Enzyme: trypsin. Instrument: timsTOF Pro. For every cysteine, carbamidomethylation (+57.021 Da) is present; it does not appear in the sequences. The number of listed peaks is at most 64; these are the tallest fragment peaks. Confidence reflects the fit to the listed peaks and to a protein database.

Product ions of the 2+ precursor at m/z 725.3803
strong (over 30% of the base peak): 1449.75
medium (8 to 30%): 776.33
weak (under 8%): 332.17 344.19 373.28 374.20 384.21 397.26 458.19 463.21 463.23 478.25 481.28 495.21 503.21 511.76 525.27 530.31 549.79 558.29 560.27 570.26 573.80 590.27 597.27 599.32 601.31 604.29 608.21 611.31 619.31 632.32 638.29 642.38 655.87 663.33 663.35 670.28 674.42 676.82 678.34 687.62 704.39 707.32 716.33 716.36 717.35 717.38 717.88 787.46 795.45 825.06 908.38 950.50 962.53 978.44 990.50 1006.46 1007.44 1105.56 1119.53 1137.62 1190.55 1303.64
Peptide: RNNEFDMVLALK
P(correct): 0.90
Chemical formula: C63H104N18O19S; Monoisotopic mass: 1448.7446 Da; Precursor mass error: +1.0 ppm; Explained intensity: 11%; Cleavages seen: 4 of 11; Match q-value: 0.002; Observed mass: 1448.746 Da; Residues the ladder does not order: R1-D6, M7-L9
Fragment matches: 674.42 -> y6, 776.33 -> b6, 560.27 -> b9++, 1190.55 -> b10, 1303.64 -> b11, 495.21 -> b8-NH3++